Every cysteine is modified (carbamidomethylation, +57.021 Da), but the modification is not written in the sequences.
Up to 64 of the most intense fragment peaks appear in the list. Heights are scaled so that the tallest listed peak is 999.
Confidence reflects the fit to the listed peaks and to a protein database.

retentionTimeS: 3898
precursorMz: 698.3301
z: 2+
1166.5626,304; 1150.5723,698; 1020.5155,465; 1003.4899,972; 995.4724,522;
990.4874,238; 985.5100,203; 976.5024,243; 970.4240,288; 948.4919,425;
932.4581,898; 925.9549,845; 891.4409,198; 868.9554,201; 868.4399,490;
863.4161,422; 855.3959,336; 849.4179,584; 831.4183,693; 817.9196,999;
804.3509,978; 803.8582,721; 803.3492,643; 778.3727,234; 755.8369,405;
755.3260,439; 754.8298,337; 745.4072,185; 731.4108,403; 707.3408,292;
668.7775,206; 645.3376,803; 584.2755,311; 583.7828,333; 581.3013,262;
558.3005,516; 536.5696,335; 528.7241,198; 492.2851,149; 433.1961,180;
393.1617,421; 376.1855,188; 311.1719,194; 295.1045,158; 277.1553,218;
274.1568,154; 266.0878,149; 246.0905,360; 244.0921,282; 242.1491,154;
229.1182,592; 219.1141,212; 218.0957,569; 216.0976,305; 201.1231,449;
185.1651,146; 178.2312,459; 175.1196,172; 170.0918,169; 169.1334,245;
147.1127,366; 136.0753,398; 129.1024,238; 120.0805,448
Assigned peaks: 175.12 = y(1), 558.30 = y(5), 645.34 = y(6), 831.42 = y(7), 932.46 = y(8), 1003.49 = y(9), 1150.57 = y(10), 246.09 = b(2), 393.16 = b(3), 218.10 = a(2), 120.08 = immonium F
Peptide: NMFATWSPSQAR
Posterior probability: 99%
Modifications: none
Elemental formula: C61H90N18O18S
Monoisotopic mass: 1394.6401 Da
Error: +4.0 ppm
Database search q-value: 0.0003
Species: Mus musculus
Observed mass: 1394.646 Da
Order not shown by the fragments: N1-M2, P8-A11

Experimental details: The protease used was trypsin. The instrument was Orbitrap Fusion Lumos, and the fragmentation method was HCD.